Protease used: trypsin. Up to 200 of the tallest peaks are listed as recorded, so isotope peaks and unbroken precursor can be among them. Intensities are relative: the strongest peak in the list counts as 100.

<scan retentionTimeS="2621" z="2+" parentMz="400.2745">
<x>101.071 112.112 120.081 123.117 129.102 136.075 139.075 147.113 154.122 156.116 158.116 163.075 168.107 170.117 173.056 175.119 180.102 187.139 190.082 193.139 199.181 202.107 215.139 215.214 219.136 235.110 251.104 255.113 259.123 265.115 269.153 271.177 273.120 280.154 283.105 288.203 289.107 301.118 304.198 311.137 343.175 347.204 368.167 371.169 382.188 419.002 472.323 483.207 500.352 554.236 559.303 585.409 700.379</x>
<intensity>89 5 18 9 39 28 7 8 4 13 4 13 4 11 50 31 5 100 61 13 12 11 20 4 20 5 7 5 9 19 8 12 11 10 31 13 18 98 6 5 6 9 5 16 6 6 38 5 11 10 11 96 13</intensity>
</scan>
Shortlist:
- TLLAIIR (prob. 90%)
Chemical formula: C37H70N10O9
Theoretical neutral mass: 798.5327 Da
Mass error: +2.2 ppm
Precursor neutral mass: 798.534 Da
Residues the ladder does not order: T1-L2, A4-I5
Peak annotations: y1 at 175.119; b2 at 215.139; y2-NH3 at 271.177; y2 at 288.203; y4 at 472.323; y5 at 585.409